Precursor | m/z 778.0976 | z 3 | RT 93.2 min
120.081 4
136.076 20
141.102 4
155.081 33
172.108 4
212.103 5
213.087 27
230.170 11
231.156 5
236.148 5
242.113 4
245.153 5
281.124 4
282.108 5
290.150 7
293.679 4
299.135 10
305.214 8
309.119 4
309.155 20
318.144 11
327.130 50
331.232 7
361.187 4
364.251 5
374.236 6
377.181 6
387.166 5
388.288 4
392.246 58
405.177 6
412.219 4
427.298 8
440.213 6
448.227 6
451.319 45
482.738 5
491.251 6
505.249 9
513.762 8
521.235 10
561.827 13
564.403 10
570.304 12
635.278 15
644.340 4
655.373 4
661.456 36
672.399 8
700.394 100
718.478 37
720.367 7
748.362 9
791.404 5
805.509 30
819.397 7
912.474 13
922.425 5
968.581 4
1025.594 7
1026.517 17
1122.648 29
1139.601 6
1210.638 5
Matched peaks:
imm Y	136.076
PG internal	155.081
PN internal	212.103
PD internal	213.087
SGP internal	242.113
cleaved tag	305.214
PPN internal	309.155
PGY internal	318.144
NPD internal	327.130
y3++	331.232
a1	364.251
b1	392.246
PGYS internal	405.177
PDNI internal	440.213
y1	451.319
PPNPD internal	521.235
y8++	561.827
y2	564.403
PPNPDN internal	635.278
y3	661.456
a4	672.399
b4	700.394
y4	718.478
y5	805.509
b6	912.474
y6	968.581
y7	1025.594
b7	1026.517
y8	1122.648
b8	1139.601
b9	1210.638
Peptide: [+304.2071]-SPPNPDNIAPGYSGPLK[+304.2071]
Confidence: 0.99
Mods: a TMTpro tag on the N-terminus and a TMTpro tag on K17; Mass error: -0.4 ppm; From protein: Myozenin-2 (MYOZ2, Q9NPC6); Order not fixed by the main ion series: P2-N4, P5-D6

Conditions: The sample originates from Homo sapiens. Digestion of the proteins employed trypsin. Fragmentation by HCD; spectra measured on Orbitrap Exploris 480.